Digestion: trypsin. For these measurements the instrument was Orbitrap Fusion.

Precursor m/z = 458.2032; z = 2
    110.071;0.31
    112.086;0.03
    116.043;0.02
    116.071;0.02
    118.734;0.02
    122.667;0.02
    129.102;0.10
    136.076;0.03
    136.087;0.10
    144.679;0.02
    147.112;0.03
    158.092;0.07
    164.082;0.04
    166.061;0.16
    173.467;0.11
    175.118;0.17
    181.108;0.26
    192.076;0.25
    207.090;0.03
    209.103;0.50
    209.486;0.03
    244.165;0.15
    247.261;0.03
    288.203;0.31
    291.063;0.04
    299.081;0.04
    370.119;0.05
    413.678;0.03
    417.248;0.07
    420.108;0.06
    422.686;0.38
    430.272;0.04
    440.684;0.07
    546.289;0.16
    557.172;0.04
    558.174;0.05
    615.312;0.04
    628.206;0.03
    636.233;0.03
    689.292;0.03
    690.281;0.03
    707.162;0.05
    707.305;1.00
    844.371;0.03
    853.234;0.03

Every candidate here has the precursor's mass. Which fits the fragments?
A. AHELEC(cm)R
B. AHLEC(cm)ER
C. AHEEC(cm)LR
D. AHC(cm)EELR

(D)

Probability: 0.99
Matched peaks: y1 +R = 175.118, y2 +L = 288.203, y3 +E = 417.248, y4 +E = 546.289, y5 +C(cm) = 707.305, y6 +H = 844.371, y6 2+ = 422.686, b2 +AH = 209.103, b3 +C(cm) = 370.119, b5 +EE = 628.206, y1-NH3 = 158.092, y5-H2O = 689.292, y5-NH3 = 690.281, y6-H2O 2+ = 413.678, a2 = 181.108, internal C(cm)E = 291.063, internal HC(cm) = 299.081, internal C(cm)EE = 420.108, internal HC(cm)EE = 557.172, Imm-H = 110.071, Imm-R-NH3 = 112.086